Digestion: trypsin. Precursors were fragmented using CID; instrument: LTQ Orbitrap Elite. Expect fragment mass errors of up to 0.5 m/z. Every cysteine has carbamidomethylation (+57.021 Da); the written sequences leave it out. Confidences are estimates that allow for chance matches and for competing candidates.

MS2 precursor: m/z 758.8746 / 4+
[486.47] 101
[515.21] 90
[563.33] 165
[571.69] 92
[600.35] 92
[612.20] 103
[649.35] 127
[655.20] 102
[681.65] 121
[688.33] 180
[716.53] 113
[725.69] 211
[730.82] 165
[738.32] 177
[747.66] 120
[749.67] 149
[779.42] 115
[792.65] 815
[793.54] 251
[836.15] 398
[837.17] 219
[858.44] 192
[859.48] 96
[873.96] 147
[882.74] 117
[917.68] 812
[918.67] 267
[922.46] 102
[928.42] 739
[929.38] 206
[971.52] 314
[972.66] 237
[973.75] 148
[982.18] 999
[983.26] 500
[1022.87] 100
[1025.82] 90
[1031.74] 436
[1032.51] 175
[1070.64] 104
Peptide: IHYSQNDLVEYSPVTEKHLTDGMTVR
Certainty: 90%
Molecular formula: C132H206N36O44S
Precursor error: -0.5 ppm
Neutral mass: 3031.469 Da
Assignments:
[486.47] 101 "b8++"
[515.21] 90 "n/a"
[563.33] 165 "y5"
[571.69] 92 "n/a"
[600.35] 92 "b10++"
[612.20] 103 "y16+++ or b5-NH3"
[649.35] 127 "n/a"
[655.20] 102 "y17+++"
[681.65] 121 "n/a"
[688.33] 180 "y18+++"
[716.53] 113 "n/a"
[725.69] 211 "n/a"
[730.82] 165 "n/a"
[738.32] 177 "n/a"
[747.66] 120 "n/a"
[749.67] 149 "n/a"
[779.42] 115 "y7"
[792.65] 815 "y14++"
[793.54] 251 "n/a"
[836.15] 398 "y15++"
[837.17] 219 "n/a"
[858.44] 192 "b7"
[859.48] 96 "b7 isotope"
[873.96] 147 "b15++ or y23+++"
[882.74] 117 "n/a"
[917.68] 812 "y16++"
[918.67] 267 "n/a"
[922.46] 102 "n/a"
[928.42] 739 "y24+++"
[929.38] 206 "n/a"
[971.52] 314 "b8"
[972.66] 237 "b8 isotope"
[973.75] 148 "n/a"
[982.18] 999 "y17++"
[983.26] 500 "n/a"
[1022.87] 100 "n/a"
[1025.82] 90 "n/a"
[1031.74] 436 "y18++"
[1032.51] 175 "n/a"
[1070.64] 104 "b9"